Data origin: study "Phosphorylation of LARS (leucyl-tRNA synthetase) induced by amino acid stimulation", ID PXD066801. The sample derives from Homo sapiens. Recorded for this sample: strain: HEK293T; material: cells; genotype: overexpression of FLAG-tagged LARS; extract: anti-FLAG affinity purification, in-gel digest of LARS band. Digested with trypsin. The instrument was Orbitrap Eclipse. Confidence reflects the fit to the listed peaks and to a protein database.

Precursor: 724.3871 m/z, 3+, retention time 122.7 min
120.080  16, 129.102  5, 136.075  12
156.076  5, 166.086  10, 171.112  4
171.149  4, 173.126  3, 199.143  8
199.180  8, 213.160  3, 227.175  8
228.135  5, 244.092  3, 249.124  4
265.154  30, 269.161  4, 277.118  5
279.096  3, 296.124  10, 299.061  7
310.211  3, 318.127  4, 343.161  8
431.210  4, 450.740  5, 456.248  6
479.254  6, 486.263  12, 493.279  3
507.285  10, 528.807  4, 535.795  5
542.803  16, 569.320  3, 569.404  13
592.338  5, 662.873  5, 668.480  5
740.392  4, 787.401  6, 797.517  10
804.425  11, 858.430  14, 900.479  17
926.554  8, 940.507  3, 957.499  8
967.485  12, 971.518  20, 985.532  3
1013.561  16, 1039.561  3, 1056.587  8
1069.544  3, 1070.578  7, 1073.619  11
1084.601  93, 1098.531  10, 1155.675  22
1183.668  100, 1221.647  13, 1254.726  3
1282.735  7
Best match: KANITFEYMFEEVPIVIK, 0.90
Calculated monoisotopic mass: 2170.1384 Da
Matched intensity: 19%
Protein's organism: Homo sapiens
Precursor neutral mass: 2170.139 Da
Residues whose order the peaks leave open: K1-E7, P14-K18
Marked peaks: 120.080 (Imm-F), 569.404 (y5), 967.485 (b8), 136.075 (Imm-Y), 804.425 (b7), 1073.619 (y9), 797.517 (y7), 1098.531 (b9), 1056.587 (y9-NH3), 926.554 (y8), 787.401 (b7-NH3), 129.102 (y1-H2O), 668.480 (y6), 528.807 (y9-NH3²⁺)